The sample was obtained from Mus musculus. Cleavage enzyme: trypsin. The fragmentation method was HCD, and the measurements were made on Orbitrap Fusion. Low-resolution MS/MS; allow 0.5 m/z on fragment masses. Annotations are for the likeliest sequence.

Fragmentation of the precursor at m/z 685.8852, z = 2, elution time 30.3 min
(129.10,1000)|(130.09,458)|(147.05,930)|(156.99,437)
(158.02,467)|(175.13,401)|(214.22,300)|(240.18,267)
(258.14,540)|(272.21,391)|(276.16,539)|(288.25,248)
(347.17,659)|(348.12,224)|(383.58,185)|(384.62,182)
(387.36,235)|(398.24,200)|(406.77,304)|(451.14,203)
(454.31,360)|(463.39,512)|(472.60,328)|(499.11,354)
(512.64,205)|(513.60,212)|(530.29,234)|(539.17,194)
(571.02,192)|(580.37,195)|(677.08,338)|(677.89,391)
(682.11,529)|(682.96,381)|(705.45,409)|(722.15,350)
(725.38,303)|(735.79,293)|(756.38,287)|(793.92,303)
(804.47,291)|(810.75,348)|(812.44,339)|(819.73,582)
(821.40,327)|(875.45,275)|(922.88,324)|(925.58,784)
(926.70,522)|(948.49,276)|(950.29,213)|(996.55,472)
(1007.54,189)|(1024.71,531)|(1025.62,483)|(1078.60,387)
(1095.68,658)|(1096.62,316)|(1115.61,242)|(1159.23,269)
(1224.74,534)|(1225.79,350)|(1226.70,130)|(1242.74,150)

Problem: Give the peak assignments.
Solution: 147.05 y1, 276.16 y2, 347.17 y3, 1115.61 y11, 725.38 b7, 812.44 b8, 925.58 b9, 1024.71 b10, 1095.68 b11, 1224.74 b12, 1007.54 b10-NH3, 677.08 p-H2O(2+), 926.70 b9 M+1, 1096.62 b11 M+1, 1225.79 b12 M+1

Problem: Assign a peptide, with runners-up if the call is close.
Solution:
#1 VRAPTAESLVAEK | near certain

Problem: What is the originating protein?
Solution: IQ motif and SEC7 domain-containing protein 3 (Iqsec3, Q3TES0), residues 353 to 365.

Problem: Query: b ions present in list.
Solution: b7, b8, b9, b10, b11 and b12.

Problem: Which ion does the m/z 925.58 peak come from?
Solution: That's b9 at m/z 925.58, in other words the first 9 residues (VRAPTAESL), charge 1+.